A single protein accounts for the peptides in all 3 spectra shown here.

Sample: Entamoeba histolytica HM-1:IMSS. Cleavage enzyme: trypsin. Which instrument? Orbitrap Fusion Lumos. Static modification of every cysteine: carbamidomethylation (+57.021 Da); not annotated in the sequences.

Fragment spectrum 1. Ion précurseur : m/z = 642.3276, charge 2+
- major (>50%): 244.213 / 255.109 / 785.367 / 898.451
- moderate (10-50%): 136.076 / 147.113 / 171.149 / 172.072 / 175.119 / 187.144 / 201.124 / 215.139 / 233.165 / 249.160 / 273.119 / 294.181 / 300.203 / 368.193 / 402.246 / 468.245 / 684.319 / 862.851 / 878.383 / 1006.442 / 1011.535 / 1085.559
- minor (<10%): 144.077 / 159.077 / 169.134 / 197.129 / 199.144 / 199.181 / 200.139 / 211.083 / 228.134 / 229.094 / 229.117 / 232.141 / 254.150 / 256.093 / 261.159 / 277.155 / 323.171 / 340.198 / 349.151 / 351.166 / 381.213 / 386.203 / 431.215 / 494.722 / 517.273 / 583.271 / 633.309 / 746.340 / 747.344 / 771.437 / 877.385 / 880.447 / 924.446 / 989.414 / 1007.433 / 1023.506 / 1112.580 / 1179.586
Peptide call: NGTIITTDSSFK (99%)
Fragment ions: {"a_2": 144.08, "y_1": 147.11, "int GT": 159.08, "b_2": 172.07, "int TI-CO": 187.14, "int TI-H2O": 197.13, "int TI": 215.14, "b_3-H2O": 255.11, "b_3-NH3": 256.09, "b_3": 273.12, "y_2-NH3": 277.16, "y_2": 294.18, "b_4-H2O": 368.19, "y_3": 381.21, "b_4": 386.20, "int ITTD": 431.22, "y_4": 468.25, "y_5": 583.27, "y_6": 684.32, "y_7": 785.37, "y_8-H2O": 880.45, "y_8": 898.45, "y_9": 1011.54, "y_10": 1112.58}

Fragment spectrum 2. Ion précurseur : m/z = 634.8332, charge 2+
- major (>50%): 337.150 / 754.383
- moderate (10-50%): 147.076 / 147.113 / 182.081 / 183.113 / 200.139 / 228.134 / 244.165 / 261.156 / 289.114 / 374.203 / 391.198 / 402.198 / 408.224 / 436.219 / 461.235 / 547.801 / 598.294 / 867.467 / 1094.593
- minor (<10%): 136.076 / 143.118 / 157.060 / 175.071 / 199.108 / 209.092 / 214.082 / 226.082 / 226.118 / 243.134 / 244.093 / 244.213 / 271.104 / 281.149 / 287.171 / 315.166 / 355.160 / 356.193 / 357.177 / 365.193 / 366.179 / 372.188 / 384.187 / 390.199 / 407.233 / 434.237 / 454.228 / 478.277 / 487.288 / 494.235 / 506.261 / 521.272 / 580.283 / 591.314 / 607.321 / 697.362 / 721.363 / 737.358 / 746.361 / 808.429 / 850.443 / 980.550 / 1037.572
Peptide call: SSGGLLGVHAENK (99%)
Fragment ions: {"a_2": 147.08, "y_1": 147.11, "b_2-H2O": 157.06, "b_2": 175.07, "b_3-H2O": 214.08, "int EN-H2O": 226.08, "int GGL": 228.13, "int EN": 244.09, "y_2": 261.16, "b_4-H2O": 271.10, "b_4": 289.11, "int SGGL": 315.17, "int GVHA": 365.19, "y_3-H2O": 372.19, "a_5": 374.20, "b_5-H2O": 384.19, "y_3": 390.20, "b_5": 402.20, "y_8++": 434.24, "y_4": 461.24, "y_11++": 547.80, "y_5-H2O": 580.28, "y_12++": 591.31, "y_5": 598.29, "y_6": 697.36, "y_7-NH3": 737.36, "y_7": 754.38, "b_9": 808.43, "y_8-NH3": 850.44, "y_8": 867.47, "y_9": 980.55, "y_10": 1037.57, "y_11": 1094.59}

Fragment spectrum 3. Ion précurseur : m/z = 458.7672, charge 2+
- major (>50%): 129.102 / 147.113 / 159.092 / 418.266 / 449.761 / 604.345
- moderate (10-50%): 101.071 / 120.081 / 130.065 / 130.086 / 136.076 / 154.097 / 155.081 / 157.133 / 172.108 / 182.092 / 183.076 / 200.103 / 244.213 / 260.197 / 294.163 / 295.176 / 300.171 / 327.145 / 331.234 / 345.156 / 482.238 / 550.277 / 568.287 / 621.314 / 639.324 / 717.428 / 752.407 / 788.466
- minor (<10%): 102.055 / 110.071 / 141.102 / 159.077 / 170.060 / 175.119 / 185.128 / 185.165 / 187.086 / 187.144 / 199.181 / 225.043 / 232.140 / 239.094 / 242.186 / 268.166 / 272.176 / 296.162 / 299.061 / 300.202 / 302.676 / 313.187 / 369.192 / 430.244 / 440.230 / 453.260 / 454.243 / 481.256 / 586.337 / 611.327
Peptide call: QALWSALK (99%)
Fragment ions: {"a_1": 101.07, "y_1-H2O": 129.10, "y_1-NH3": 130.09, "y_1": 147.11, "int AL-CO": 157.13, "int SA": 159.08, "Imm-W": 159.09, "a_2": 172.11, "b_2-H2O": 182.09, "b_2-NH3": 183.08, "int AL": 185.13, "b_2": 200.10, "y_2-H2O": 242.19, "y_2": 260.20, "int LW-CO": 272.18, "y_5-NH3++": 294.16, "b_3-H2O": 295.18, "b_3-NH3": 296.16, "int LW": 300.17, "y_5++": 302.68, "b_3": 313.19, "int WSA-H2O": 327.15, "y_3": 331.23, "int WSA": 345.16, "y_4": 418.27, "precursor-H2O++": 449.76, "b_4-H2O": 481.26, "b_4-NH3": 482.24, "b_5-H2O": 568.29, "y_5-H2O": 586.34, "y_5": 604.35, "b_6-H2O": 639.32, "y_6": 717.43, "b_7-H2O": 752.41, "y_7": 788.47}

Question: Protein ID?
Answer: dihydropyrimidinase (EHI_024420, C4M0I4).

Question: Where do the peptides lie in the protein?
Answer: NGTIITTDSSFK (7-18), SSGGLLGVHAENK (174-186), QALWSALK (295-302).

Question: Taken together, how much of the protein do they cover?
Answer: Out of 460 residues, 33; that is 7%.